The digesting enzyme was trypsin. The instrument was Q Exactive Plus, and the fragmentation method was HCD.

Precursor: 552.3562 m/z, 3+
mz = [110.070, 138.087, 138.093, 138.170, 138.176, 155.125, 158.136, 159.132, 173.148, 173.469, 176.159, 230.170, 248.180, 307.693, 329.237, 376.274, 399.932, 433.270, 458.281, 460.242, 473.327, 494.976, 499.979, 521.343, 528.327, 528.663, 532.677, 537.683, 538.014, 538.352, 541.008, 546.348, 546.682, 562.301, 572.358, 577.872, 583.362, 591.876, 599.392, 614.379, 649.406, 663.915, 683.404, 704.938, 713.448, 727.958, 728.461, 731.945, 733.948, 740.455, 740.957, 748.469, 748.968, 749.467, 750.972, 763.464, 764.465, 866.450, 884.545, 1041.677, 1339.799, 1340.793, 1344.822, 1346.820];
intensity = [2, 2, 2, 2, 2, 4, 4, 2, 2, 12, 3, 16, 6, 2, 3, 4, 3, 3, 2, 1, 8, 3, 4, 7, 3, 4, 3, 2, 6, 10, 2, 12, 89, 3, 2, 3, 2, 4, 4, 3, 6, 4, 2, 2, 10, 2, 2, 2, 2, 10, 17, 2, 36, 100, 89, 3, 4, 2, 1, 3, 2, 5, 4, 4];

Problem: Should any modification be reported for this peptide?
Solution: Yes. Modification(s): a TMT 6/10/11-plex tag on the N-terminus, a TMT 6/10/11-plex tag on K6 and a TMT 6/10/11-plex tag on K8.

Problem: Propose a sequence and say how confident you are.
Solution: [TMT6plex]-VERPNK[TMT6plex]PK[TMT6plex], probability 0.99

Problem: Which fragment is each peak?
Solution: whole tag = 230.170, b(3)(2+) = 307.693, b(1) = 329.237, y(1) = 376.274, y(6)(3+) = 399.932, b(2) = 458.281, y(2) = 473.327, y(5)(2+) = 521.343, precursor-H2O(3+) = 546.348, precursor-NH3(3+) = 546.682, b(6)-NH3(2+) = 583.362, y(6)(2+) = 599.392, b(3) = 614.379, y(7)(2+) = 663.915, y(5) = 1041.677